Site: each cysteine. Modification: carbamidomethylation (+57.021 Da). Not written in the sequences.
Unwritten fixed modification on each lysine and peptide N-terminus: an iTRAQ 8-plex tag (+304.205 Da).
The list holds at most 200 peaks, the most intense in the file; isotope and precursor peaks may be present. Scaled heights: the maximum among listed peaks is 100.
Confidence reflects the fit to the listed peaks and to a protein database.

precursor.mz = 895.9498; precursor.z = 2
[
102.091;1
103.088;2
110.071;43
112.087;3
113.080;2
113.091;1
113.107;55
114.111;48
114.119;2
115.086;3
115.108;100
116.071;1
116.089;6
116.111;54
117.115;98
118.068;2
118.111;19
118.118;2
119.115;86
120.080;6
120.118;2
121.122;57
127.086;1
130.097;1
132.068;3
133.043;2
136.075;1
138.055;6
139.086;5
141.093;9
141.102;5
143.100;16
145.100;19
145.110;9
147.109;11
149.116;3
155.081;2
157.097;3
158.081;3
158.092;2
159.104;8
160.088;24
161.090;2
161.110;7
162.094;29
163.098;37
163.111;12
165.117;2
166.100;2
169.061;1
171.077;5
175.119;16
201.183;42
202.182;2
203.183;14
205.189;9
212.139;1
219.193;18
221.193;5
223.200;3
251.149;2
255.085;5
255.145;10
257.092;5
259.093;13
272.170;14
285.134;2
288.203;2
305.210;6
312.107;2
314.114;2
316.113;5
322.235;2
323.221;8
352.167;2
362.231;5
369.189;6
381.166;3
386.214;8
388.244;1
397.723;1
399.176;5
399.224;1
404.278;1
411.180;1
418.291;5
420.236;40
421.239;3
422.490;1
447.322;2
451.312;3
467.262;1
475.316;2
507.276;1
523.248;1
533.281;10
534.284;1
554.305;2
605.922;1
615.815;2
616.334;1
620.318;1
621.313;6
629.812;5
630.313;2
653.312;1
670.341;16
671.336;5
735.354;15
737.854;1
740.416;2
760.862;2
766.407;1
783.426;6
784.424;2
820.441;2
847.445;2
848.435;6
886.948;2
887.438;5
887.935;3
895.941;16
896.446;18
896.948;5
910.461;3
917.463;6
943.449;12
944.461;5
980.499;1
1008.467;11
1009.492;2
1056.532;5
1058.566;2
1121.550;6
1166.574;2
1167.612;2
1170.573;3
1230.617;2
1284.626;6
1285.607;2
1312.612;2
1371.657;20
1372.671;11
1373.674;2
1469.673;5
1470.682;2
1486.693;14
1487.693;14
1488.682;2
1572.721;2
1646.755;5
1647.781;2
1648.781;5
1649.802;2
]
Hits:
1. DSNNLCLHFNPR, almost certain
Mods: only the fixed ones
Precursor error: +0.8 ppm
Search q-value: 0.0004
Source protein: Galectin-1 (LGALS1, P09382)
Protein positions: 38-49
Taxon: Homo sapiens
Observed mass: 1789.885 Da
Residues the ladder does not order: none
Peaks accounted for: Imm-H 110.071, Imm-R-NH3 112.087, tag reporter 113.107, tag reporter 114.111, tag reporter 114.119, tag reporter 115.108, tag reporter 116.111, tag reporter 117.115, tag reporter 118.111, tag reporter 118.118, tag reporter 119.115, tag reporter 120.118, tag reporter 121.122, Imm-C(cam) 133.043, y1-NH3 158.092, y1 175.119, y2-NH3 255.145, y2 272.170, tag ion 305.210, y3-NH3 369.189, y3 386.214, internal HFN 399.176, internal CLH 411.180, b1 420.236, b1 iso1 421.239, b2 507.276, y4 533.281, y4 iso1 534.284, b3 621.313, b8++ 629.812, b8++ iso1 630.313, y5-NH3 653.312, y5 670.341, b4 735.354, y6-NH3 766.407, y6 783.426, y6 iso1 784.424, a5 820.441, b5 848.435, precursor-H2O++ 886.948, precursor-NH3++ 887.438, precursor-NH3++ iso1 887.935, precursor++ 895.941, precursor++ iso1 896.446, precursor++ iso2 896.948, y7 943.449, b6 1008.467, y8 1056.532, b7 1121.550, y9 1170.573, y10 1284.626, y11 1371.657, y11 iso1 1372.671, y11 iso2 1373.674

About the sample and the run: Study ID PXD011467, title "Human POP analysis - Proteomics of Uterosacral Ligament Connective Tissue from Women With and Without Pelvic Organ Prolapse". The sample was sourced from Homo sapiens. Conditions of this sample: material: uterosacral ligament connective tissue. Digestion protease: trypsin. Source instrument: Q Exactive.